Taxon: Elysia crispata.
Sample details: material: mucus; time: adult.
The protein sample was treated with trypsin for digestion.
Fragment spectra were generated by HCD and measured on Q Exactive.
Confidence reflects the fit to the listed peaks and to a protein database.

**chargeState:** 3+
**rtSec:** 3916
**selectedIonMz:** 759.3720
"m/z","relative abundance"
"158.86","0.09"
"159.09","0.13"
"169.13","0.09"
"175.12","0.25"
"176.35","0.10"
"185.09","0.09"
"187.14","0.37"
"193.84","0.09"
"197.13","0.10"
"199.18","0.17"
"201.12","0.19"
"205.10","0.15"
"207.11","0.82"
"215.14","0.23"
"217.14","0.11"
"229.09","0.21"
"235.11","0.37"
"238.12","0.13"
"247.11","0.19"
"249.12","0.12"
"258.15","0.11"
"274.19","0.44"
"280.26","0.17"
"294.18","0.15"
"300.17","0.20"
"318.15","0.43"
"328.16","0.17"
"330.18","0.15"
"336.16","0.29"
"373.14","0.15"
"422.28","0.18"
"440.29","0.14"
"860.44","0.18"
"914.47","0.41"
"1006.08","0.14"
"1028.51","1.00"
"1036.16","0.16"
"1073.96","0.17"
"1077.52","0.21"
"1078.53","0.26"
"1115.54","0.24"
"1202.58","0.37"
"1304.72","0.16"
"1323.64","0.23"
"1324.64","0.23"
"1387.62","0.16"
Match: AYTLLGGNVYM[Oxidation]YSFEEKFK (prob. 0.90)
Modifications: oxidation on M11; Elemental formula: C107H154N22O31S; Monoisotopic mass: 2275.0871 Da; Precursor error: +3.1 ppm; Matched intensity: 35%; Bonds covered: 7 of 18; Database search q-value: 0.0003; Residues the ladder does not order: A1-Y2, L4-V9, Y10-M11, S13-E16, F18-K19
Assigned peaks:
mz,ion
207.11,a2
318.15,b3-H2O
914.47,y7
235.11,b2
336.16,b3
1078.53,y8 13C
229.09,int GGN
1077.52,y8
422.28,y3
328.16,int GGNV
1387.62,y10
294.18,y2